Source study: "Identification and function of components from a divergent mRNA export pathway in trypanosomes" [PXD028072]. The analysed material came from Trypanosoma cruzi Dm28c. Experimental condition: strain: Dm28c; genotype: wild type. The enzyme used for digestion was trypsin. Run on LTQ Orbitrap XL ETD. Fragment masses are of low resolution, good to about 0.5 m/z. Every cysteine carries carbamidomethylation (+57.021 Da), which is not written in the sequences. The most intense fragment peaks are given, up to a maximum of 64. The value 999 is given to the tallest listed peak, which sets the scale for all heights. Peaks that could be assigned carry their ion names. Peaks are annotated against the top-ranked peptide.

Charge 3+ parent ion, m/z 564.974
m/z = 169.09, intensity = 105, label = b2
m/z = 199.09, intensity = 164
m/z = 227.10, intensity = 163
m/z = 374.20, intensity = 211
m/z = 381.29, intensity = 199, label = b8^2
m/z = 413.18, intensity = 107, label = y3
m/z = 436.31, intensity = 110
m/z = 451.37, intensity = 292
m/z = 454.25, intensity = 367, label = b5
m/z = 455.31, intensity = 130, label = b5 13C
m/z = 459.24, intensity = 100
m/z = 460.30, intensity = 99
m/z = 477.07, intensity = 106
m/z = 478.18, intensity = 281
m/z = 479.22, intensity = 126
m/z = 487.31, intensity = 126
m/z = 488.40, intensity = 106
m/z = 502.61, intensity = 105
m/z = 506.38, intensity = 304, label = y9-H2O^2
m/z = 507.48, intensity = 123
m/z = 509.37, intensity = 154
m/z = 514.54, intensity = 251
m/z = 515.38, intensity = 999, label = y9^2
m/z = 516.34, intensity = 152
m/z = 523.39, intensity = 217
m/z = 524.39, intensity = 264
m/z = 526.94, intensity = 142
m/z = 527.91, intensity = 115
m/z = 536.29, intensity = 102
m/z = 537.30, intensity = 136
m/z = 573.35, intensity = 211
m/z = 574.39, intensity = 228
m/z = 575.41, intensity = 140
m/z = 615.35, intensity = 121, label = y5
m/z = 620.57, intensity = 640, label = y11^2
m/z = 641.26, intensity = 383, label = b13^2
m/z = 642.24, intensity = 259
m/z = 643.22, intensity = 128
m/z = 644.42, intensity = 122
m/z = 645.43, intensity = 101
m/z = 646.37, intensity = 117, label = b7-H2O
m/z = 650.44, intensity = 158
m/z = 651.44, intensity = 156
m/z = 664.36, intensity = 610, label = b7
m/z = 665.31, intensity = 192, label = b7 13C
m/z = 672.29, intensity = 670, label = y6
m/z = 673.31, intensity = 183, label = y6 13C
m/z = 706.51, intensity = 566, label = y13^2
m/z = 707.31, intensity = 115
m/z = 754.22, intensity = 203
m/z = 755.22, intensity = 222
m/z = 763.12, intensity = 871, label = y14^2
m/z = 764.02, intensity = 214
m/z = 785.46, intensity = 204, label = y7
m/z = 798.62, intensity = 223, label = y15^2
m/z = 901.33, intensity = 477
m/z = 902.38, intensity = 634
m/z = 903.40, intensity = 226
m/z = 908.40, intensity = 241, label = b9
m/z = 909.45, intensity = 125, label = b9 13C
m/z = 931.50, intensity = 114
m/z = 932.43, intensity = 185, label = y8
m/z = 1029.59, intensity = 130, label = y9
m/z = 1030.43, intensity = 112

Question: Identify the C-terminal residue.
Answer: Arginine [R].

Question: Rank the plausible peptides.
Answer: PAIGDPLPFIGTTTHR, firm

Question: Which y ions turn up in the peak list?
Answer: y3, y5, y6, y7, y8, y9, y11, y13, y14 and y15.

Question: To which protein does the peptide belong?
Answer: STOP axonemal protein (TCDM_07246, V5BF29), residues 100 to 115.

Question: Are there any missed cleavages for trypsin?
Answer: Zero.